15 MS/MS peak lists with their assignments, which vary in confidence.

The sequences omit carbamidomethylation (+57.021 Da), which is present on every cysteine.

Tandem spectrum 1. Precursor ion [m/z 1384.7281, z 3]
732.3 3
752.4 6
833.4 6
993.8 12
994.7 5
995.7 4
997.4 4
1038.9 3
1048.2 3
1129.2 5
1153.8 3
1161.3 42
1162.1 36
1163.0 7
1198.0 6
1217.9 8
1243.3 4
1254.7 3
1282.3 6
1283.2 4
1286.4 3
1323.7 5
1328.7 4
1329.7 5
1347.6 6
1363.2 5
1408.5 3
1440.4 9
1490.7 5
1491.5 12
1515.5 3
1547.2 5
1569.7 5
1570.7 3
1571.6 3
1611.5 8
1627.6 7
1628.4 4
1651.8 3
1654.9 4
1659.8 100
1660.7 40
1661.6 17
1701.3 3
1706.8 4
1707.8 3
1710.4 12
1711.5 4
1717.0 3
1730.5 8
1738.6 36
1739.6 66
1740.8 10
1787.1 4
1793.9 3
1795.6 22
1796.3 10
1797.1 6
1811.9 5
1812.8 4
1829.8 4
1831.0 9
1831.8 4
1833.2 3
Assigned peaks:
752.4,y7
993.8,y9 +LK
1654.9,y15
1161.3,y21^2+
1440.4,y26^2+
1611.5,y29^2+ +QLT
1659.8,y30^2+ +P
1710.4,y31^2+ +T
1738.6,y32^2+ +G
1795.6,y33^2+ +I
732.3,b7
833.4,b8 +T
1717.0,b16
1829.8,b17 +I
1254.7,b12-H2O
1569.7,b15-H2O
1811.9,b17-H2O
994.7,y9 M+1
1570.7,b15-H2O M+1
1812.8,b17-H2O M+1
Peptide: FEEGVIGTPQLTDSIEIPEN(deam)VQVM(ox)GQTLDLKPLQGPLK selected as M+1
Confidence: uncertain
Next best: FEEGVIGTPQLTDSIEIPENVQ(deam)VM(ox)GQTLDLKPLQGPLK selected as M+1 - outside chance; FEEGVIGTPQLTDSIEIPENVQVM(ox)GQTLDLKPLQGPLK selected as M+2 - outside chance; FEEGVIGTPQLTDSIEIPENVQVM(ox)GQ(deam)TLDLKPLQGPLK selected as M+1 - outside chance
A deamidated peptide is hard to tell from a heavier isotope of the unmodified one.
Observed mass: 4151.162 Da (M+1 peak)

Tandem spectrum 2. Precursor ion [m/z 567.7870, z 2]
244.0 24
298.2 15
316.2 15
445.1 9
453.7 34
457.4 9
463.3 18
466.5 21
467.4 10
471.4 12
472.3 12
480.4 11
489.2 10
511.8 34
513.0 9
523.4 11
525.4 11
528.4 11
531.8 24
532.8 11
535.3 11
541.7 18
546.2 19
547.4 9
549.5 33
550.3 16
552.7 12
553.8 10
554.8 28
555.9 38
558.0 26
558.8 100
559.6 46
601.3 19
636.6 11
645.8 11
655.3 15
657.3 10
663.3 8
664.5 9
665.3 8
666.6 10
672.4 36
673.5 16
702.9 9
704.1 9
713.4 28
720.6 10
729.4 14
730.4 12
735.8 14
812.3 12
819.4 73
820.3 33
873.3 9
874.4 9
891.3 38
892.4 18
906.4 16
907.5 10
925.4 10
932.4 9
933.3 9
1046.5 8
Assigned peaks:
244.0,y2 +PK
601.3,y5 +EEV
672.4,y6 +A
819.4,y7 +F
932.4,y8 +I
316.2,b3 +N(deam)SI
463.3,b4 +F
663.3,b6 +AE
891.3,b8 +EV
298.2,b3-H2O
445.1,b4-H2O
873.3,b8-H2O
558.8,precursor-H2O^2+
673.5,y6 M+1
820.3,y7 M+1
892.4,b8 M+1
Peptide: N(deam)SIFAEEVPK
Confidence: probable
Mods: deamidation on N1
Molecular formula: C51H79N11O18
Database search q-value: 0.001
Observed mass: 1133.559 Da
Order not fixed by the main ion series: N1-S2, E7-V8, P9-K10

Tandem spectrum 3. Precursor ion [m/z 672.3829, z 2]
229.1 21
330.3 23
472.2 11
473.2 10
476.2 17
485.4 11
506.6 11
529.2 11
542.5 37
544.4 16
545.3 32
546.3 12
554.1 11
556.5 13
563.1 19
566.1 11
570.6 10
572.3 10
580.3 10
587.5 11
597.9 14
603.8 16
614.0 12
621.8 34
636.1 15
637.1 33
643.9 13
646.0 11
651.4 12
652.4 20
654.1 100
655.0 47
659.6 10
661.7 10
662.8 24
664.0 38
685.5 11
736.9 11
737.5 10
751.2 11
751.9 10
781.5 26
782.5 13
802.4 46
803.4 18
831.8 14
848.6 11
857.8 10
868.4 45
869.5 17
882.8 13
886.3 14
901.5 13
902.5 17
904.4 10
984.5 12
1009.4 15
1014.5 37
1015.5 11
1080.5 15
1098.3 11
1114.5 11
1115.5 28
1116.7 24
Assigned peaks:
229.1,y2 +PL
330.3,y3 +T
542.5,y5 +VI
781.5,y8 +PAA
868.4,y9 +S
476.2,b4
802.4,b8
901.5,b9 +V
1014.5,b10 +I
1115.5,b11 +T
545.3,b5-H2O
782.5,y8 M+1
803.4,b8 M+1
869.5,y9 M+1
1015.5,b10 M+1
1116.7,b11 M+1
Peptide: VNYVSPAAVITPL
Confidence: secure
Mods: none
Molecular formula: C63H102N14O18
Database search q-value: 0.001
Observed mass: 1342.751 Da
Termini: one end was not made by the enzyme
Order not fixed by the main ion series: V1-V4, P6-A8, P12-L13

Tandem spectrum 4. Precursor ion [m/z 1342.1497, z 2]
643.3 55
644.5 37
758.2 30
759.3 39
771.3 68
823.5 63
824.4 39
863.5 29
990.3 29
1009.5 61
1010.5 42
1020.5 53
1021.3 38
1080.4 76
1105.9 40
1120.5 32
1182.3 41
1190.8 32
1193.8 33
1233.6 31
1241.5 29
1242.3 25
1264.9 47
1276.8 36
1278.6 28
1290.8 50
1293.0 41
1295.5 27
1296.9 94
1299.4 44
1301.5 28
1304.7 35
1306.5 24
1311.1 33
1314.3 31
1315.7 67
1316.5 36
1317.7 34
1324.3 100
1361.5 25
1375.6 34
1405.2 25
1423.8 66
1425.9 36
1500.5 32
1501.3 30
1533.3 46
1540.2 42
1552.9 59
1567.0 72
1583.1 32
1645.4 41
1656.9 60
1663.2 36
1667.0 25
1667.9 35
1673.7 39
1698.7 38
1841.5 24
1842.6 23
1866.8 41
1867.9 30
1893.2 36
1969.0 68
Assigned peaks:
823.5,y7
1009.5,y9 +SV
1080.4,y10 +A
1295.5,y12 +NT
1423.8,y13 +Q
1866.8,y18
1673.7,b17
1278.6,y12-NH3
1241.5,b13-H2O
824.4,y7 M+1
1010.5,y9 M+1
1242.3,b13-H2O M+1
1867.9,y18 M+1
Peptide: GNIETAETSNNGAQNTASVSELFLSK selected as M+1
Confidence: probable
Mods: none
Molecular formula: C111H180N32O45
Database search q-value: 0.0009
Observed mass: 2682.285 Da (M+1 peak)
Order not fixed by the main ion series: G1-T8, S9-A13, N15-T16, S18-V19, S20-K26

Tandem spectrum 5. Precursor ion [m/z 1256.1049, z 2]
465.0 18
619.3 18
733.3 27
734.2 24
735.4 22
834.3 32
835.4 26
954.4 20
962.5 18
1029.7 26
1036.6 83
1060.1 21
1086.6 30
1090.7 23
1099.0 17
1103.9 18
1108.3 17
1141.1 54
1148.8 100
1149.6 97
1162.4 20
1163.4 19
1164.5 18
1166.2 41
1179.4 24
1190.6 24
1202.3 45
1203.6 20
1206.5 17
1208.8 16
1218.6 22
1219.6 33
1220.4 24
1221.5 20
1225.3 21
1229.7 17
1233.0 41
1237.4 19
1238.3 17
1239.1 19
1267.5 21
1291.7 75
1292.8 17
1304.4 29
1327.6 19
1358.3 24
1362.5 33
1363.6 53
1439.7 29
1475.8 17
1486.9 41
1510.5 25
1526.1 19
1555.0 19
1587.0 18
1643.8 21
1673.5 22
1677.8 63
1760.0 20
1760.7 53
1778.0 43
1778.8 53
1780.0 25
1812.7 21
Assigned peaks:
733.3,y7
834.3,y8 +T
1162.4,y11 +TNL
1291.7,y12 +E
1362.5,y13 +A
1475.8,y14 +L
1036.6,b9
1677.8,b15
1778.8,b16 +T
619.3,y6-NH3
1203.6,b11-NH3
1760.7,b16-H2O
1292.8,y12 M+1
1780.0,b16 M+1
Peptide: DVPAETQ(deam)FFLAETNLTPDATSDK
Confidence: uncertain
Next best: DVPAETQFFLAETNLTPDATSDK selected as M+1 - outside chance
A deamidated peptide is hard to tell from a heavier isotope of the unmodified one.
Observed mass: 2510.195 Da

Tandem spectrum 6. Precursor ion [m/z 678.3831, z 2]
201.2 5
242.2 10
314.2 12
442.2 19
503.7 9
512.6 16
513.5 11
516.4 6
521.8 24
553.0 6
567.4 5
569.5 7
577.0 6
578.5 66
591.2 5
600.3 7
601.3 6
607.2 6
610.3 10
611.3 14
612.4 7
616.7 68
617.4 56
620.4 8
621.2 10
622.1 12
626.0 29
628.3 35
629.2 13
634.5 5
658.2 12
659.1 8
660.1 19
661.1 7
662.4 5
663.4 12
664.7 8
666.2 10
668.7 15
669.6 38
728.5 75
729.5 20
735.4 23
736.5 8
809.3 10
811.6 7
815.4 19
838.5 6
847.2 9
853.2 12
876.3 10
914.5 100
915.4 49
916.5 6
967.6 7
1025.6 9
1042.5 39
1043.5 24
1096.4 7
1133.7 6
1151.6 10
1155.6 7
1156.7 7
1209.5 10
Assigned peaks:
728.5,y6
914.5,y7 +W
1042.5,y8 +Q
521.8,y8^2+
1155.6,y9 +I
578.5,y9^2+
201.2,b2 +SL
314.2,b3 +I
442.2,b4 +Q
628.3,b5 +W
838.5,b7 +PI
967.6,b8 +E
1096.4,b9 +E
1209.5,b10 +I
242.2,y2-H2O
1025.6,y8-NH3
569.5,y9-H2O^2+
626.0,y10-H2O^2+
610.3,b5-H2O
611.3,b5-NH3
600.3,a5
669.6,precursor-H2O^2+
612.4,b5-NH3 M+1
629.2,b5 M+1
729.5,y6 M+1
915.4,y7 M+1
1043.5,y8 M+1
1156.7,y9 M+1
Peptide: SLIQWPIEEIK
Confidence: secure
Mods: none
Molecular formula: C64H102N14O18
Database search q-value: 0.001
Observed mass: 1354.752 Da
Termini: one end was not made by the enzyme
Order not fixed by the main ion series: S1-L2, P6-I7

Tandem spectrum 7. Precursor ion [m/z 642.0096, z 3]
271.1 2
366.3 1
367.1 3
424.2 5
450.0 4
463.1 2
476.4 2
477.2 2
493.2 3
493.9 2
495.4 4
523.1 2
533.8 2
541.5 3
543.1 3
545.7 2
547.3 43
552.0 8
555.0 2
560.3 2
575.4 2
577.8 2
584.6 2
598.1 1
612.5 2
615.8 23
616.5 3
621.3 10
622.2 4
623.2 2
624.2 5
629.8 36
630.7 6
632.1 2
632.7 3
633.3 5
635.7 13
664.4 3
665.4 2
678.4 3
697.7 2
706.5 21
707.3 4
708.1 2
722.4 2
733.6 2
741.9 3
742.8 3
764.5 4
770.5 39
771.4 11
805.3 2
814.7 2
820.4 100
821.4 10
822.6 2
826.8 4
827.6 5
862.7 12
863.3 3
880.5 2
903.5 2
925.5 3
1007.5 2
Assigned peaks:
722.4,y6
621.3,y11^2+
706.5,y13^2+ +GL
741.9,y14^2+ +A
770.5,y15^2+ +G
862.7,y17^2+ +AL
424.2,b5-NH3
664.4,b8-H2O
635.7,precursor-H2O^3+
Peptide: QAALGAGLPHSVVCTTVNK selected as M+1
Confidence: secure
Mods: only the fixed ones
Molecular formula: C82H139N25O26S
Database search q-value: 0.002
Observed mass: 1923.007 Da (M+1 peak)
Order not fixed by the main ion series: Q1-A2, A3-L4, G7-L8, P9-V13, C14-K19

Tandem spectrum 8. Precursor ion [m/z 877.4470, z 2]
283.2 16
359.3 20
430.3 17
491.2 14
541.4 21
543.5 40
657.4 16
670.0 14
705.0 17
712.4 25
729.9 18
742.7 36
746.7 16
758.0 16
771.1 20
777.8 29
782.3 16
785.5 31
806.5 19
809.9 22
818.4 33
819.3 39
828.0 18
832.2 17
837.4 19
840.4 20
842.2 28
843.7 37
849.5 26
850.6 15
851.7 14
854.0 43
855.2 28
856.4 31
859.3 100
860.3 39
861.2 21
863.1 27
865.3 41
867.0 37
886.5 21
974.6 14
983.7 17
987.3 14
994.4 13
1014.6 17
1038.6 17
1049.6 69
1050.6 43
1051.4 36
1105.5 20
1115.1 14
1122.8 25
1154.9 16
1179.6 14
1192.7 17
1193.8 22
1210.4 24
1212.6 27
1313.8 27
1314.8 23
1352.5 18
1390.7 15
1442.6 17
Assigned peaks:
359.3,y3 +AIR
430.3,y4 +A
543.5,y5 +L
785.5,y7 +EL
886.5,y8 +T
1049.6,y9 +Y
1212.6,y10 +Y
1313.8,y11 +T
657.4,y11^2+
1442.6,y12 +E
541.4,b4
1210.4,b9
849.5,b6-H2O
283.2,a2
850.6,b6-H2O M+1
1050.6,y9 M+1
1314.8,y11 M+1
Peptide: YFETYYTELLAAIR selected as M+1
Confidence: secure
Mods: none
Molecular formula: C84H121N17O24
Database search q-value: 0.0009
Observed mass: 1752.879 Da (M+1 peak)
Order not fixed by the main ion series: Y1-F2, E8-L9, A12-R14

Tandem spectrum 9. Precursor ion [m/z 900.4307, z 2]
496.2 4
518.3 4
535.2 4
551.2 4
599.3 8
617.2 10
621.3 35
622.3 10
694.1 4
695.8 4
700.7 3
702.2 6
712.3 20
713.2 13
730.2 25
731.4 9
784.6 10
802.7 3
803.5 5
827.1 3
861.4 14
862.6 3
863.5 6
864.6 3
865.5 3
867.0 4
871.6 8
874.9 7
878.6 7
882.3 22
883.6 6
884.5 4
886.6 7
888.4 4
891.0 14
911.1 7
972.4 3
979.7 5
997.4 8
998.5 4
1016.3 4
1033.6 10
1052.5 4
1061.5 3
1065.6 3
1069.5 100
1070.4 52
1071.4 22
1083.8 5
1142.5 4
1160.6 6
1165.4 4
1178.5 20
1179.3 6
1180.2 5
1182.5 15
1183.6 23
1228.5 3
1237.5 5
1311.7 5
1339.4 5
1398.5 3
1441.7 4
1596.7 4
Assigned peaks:
621.3,y5
972.4,y8 +STY
1069.5,y9 +P
535.2,y9^2+
1182.5,y10 +L
1311.7,y11 +E
617.2,b6
730.2,b7 +L
1178.5,b11
1052.5,y9-NH3
599.3,b6-H2O
712.3,b7-H2O
997.4,b10-H2O
1160.6,b11-H2O
891.0,precursor-H2O^2+
622.3,y5 M+1
731.4,b7 M+1
998.5,b10-H2O M+1
1070.4,y9 M+1
1179.3,b11 M+1
Peptide: LATDSELPSTYPEGYR selected as M+1
Confidence: probable
Mods: none
Molecular formula: C79H119N19O29
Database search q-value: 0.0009
Observed mass: 1798.847 Da (M+1 peak)
Order not fixed by the main ion series: L1-S5, S9-Y11, P12-R16

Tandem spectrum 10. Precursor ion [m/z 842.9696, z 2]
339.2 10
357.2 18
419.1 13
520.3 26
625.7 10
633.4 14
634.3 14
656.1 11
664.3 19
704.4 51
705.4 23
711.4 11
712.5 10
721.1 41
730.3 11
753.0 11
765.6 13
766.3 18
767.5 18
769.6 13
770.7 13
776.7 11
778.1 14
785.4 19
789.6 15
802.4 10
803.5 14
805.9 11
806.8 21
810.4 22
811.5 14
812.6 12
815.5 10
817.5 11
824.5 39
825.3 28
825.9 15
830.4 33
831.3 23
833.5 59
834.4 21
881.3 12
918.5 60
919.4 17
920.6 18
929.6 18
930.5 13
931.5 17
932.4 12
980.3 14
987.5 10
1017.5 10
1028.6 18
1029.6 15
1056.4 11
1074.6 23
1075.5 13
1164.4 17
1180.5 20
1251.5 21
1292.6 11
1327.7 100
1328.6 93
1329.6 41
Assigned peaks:
830.4,y8
929.6,y9 +V
1028.6,y10 +V
1327.7,y13 +PSD
721.1,y14^2+ +L
357.2,b3 +DKL
339.2,b3-H2O
833.5,precursor-H2O^2+
831.3,y8 M+1
930.5,y9 M+1
1328.6,y13 M+1
Peptide: DKLPSDVVGNIQSAIK selected as M+1
Confidence: secure
Mods: none
Molecular formula: C73H126N20O25
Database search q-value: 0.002
Observed mass: 1683.925 Da (M+1 peak)
Order not fixed by the main ion series: D1-K2, P4-D6, G9-K16

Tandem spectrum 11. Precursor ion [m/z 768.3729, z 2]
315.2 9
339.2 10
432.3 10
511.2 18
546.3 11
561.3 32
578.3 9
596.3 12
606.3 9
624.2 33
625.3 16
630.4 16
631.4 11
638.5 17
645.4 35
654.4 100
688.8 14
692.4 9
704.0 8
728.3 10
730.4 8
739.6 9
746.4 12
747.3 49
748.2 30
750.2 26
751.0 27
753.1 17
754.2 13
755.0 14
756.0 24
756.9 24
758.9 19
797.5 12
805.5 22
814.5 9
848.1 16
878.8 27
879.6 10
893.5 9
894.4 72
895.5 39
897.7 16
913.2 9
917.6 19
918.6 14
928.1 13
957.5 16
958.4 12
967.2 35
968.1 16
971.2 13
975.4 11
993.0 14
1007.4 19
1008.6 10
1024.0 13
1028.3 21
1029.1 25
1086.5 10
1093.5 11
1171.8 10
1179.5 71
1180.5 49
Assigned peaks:
432.3,y4
561.3,y5 +E
747.3,y6 +W
894.4,y7 +F
1007.4,y8 +I
1179.5,y10 +N(deam)G
654.4,y11^2+ +Q
704.0,y12^2+ +V
975.4,b8
645.4,y11-H2O^2+
339.2,b3-H2O
511.2,b5-H2O
624.2,b6-H2O
957.5,b8-H2O
1086.5,b9-H2O
748.2,y6 M+1
895.5,y7 M+1
1008.6,y8 M+1
1180.5,y10 M+1
Peptide: EVQN(deam)GIFWEVEGK
Confidence: secure
Mods: deamidation on N4
Molecular formula: C70H102N16O23
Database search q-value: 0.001
Observed mass: 1534.731 Da
Order not fixed by the main ion series: N4-G5, V10-K13

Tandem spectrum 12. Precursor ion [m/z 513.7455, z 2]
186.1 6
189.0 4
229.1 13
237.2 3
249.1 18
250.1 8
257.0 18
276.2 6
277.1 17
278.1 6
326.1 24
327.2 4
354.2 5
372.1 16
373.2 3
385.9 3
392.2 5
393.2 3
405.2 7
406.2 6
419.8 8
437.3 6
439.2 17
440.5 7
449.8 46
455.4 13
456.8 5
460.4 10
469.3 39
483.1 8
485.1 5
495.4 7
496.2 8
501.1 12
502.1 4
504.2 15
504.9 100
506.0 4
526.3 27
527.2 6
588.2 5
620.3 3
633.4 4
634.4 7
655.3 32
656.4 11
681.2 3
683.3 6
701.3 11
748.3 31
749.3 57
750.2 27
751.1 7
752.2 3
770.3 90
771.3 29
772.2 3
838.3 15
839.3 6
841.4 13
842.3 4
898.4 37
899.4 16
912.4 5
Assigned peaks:
189.0,y2 +VA
326.1,y3 +H
439.2,y4 +L
526.3,y5 +S
655.3,y6 +E
770.3,y7 +D
841.4,y8 +A
898.4,y9 +G
449.8,y9^2+
186.1,b3 +GAG
257.0,b4 +A
372.1,b5 +D
501.1,b6 +E
588.2,b7 +S
701.3,b8 +L
838.3,b9 +H
469.3,b10^2+ +V
354.2,b5-H2O
483.1,b6-H2O
683.3,b8-H2O
229.1,a4
504.9,precursor-H2O^2+
373.2,b5 M+1
502.1,b6 M+1
527.2,y5 M+1
656.4,y6 M+1
771.3,y7 M+1
839.3,b9 M+1
842.3,y8 M+1
899.4,y9 M+1
Peptide: GAGADESLHVA
Confidence: secure
Mods: none
Molecular formula: C42H67N13O17
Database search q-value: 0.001
Observed mass: 1025.476 Da
Termini: one end was not made by the enzyme
Order not fixed by the main ion series: G1-A2

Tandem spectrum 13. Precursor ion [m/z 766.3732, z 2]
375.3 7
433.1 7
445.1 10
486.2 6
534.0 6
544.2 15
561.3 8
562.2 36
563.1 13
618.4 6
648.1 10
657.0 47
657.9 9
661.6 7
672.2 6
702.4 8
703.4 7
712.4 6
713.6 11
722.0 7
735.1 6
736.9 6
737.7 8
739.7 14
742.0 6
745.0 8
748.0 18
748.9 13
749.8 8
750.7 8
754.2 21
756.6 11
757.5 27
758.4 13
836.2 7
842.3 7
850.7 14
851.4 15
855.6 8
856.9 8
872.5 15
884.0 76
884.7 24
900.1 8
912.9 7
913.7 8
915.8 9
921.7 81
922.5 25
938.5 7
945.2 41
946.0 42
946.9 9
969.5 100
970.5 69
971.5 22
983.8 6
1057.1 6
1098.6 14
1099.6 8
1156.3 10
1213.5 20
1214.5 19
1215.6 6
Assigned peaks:
375.3,y3 +IDK
561.3,y5 +SV
872.5,y8 +DPV
969.5,y9 +P
1098.6,y10 +E
1213.5,y11 +D
657.0,y12^2+ +V
433.1,b4
562.2,b5 +E
544.2,b5-H2O
563.1,b5 M+1
1099.6,y10 M+1
1214.5,y11 M+1
Peptide: SMVDEPDPVSVIDK selected as M+1
Confidence: secure
Mods: none
Molecular formula: C65H107N15O25S
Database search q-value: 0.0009
Observed mass: 1530.732 Da (M+1 peak)
Order not fixed by the main ion series: S1-M2, D7-V9, S10-V11, I12-K14

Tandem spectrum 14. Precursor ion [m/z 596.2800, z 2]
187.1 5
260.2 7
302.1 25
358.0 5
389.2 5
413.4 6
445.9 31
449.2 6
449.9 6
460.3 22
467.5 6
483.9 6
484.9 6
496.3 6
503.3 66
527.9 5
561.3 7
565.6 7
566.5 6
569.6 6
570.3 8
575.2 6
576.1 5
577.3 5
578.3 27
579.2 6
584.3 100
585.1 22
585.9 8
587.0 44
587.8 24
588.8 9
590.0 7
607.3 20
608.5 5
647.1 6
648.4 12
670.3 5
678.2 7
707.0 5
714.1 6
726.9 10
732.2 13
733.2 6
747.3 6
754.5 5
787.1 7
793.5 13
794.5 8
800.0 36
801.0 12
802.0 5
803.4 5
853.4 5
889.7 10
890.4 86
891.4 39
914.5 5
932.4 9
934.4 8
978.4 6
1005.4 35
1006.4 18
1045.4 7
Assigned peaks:
260.2,y2 +LK
389.2,y3 +E
460.3,y4 +A
607.3,y5 +F
793.5,y7 +DA
890.4,y8 +P
445.9,y8^2+
1005.4,y9 +D
503.3,y9^2+
187.1,b2 +AD
302.1,b3 +D
732.2,b7
803.4,b8 +A
932.4,b9 +E
1045.4,b10 +L
587.0,precursor-H2O^2+
608.5,y5 M+1
733.2,b7 M+1
794.5,y7 M+1
891.4,y8 M+1
1006.4,y9 M+1
Peptide: ADDPDAFAELK
Confidence: secure
Mods: none
Molecular formula: C52H78N12O20
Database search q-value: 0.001
Observed mass: 1190.545 Da
Termini: one end was not made by the enzyme
Order not fixed by the main ion series: A1-D2, D5-A6

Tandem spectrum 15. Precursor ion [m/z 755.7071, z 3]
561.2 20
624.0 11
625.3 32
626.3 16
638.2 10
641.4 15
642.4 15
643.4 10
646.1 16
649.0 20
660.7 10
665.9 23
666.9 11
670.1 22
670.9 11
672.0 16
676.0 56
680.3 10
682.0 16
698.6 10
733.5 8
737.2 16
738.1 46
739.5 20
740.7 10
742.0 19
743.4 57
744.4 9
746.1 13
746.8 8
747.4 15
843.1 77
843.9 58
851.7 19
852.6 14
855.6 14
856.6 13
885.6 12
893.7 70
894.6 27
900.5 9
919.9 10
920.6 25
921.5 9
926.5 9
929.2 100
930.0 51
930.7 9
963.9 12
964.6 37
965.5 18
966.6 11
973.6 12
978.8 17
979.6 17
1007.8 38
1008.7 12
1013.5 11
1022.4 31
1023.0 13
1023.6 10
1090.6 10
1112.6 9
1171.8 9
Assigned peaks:
680.3,y6
843.1,y15^2+
893.7,y16^2+ +T
929.2,y17^2+ +A
978.8,y18^2+ +V
1022.4,y19^2+ +S
742.0,b14^2+
900.5,b17^2+ +TES
561.2,b6-H2O
Peptide: GYSVATPEELQHAVTESFAAR selected as M+2
Confidence: secure
Mods: none
Molecular formula: C99H151N27O34
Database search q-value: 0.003
Observed mass: 2264.099 Da (M+2 peak)
Order not fixed by the main ion series: G1-Y2, P7-V14, E16-S17, F18-R21

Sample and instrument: Species: Ceratopteris richardii. Frozen fronds powdered, extracted in Tris/NaCl/NP40 buffer, fractionated by SEC (BioSep SEC-s4000), SP3 bead digestion with trypsin, C18 desalting, Orbitrap Fusion data-dependent CID, 75 min gradient. The digest was prepared with trypsin. Measurements were performed with Orbitrap Fusion as the instrument. Fragments were measured at unit resolution, so match them within 0.5 m/z.